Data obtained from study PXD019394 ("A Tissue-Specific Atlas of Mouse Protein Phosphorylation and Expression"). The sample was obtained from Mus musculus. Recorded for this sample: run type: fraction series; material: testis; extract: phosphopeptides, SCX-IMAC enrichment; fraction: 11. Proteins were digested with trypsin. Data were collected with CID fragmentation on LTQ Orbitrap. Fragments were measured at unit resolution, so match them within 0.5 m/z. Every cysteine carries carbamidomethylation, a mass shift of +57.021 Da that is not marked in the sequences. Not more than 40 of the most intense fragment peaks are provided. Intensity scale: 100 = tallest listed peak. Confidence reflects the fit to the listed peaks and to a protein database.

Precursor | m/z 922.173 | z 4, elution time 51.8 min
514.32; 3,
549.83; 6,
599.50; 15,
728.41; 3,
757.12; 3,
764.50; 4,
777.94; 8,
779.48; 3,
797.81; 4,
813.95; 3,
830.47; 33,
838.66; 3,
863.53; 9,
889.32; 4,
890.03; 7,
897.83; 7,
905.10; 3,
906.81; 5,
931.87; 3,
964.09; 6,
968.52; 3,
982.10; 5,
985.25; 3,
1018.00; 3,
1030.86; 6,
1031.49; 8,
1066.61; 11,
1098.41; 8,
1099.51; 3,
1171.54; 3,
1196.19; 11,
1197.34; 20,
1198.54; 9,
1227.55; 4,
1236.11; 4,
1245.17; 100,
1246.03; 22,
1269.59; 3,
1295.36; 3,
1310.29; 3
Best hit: IRAEEEDLAAVPFLAS[Phospho]DNEEEEDDKGSTGSLIR
Confidence: 0.40
Next best: IRAEEEDLAAVPFLASDNEEEEDDKGSTGS[Phospho]LIR [0.20]; IRAEEEDLAAVPFLASDNEEEEDDKGS[Phospho]TGSLIR [0.20]; IRAEEEDLAAVPFLASDNEEEEDDKGST[Phospho]GSLIR [0.10]
Measured neutral mass: 3684.663 Da
Fragment ions (top candidate):
514.32; 3 = b9^2,
549.83; 6 = b10^2,
599.50; 15 = b11^2,
728.41; 3 = b6,
757.12; 3 = ?,
764.50; 4 = ?,
777.94; 8 = b14^2,
779.48; 3 = ?,
797.81; 4 = ?,
813.95; 3 = ?,
830.47; 33 = y22^3,
838.66; 3 = ?,
863.53; 9 = y23^3,
889.32; 4 = ?,
890.03; 7 = y16^2,
897.83; 7 = ?,
905.10; 3 = ?,
906.81; 5 = ?,
931.87; 3 = ?,
964.09; 6 = ?,
968.52; 3 = ?,
982.10; 5 = y18-H3PO4^2,
985.25; 3 = ?,
1018.00; 3 = ?,
1030.86; 6 = y18^2,
1031.49; 8 = ?,
1066.61; 11 = y19^2,
1098.41; 8 = b10,
1099.51; 3 = b10+i,
1171.54; 3 = ?,
1196.19; 11 = ?,
1197.34; 20 = b11,
1198.54; 9 = b11+i,
1227.55; 4 = ?,
1236.11; 4 = ?,
1245.17; 100 = y22^2,
1246.03; 22 = ?,
1269.59; 3 = b22^2,
1295.36; 3 = ?,
1310.29; 3 = ?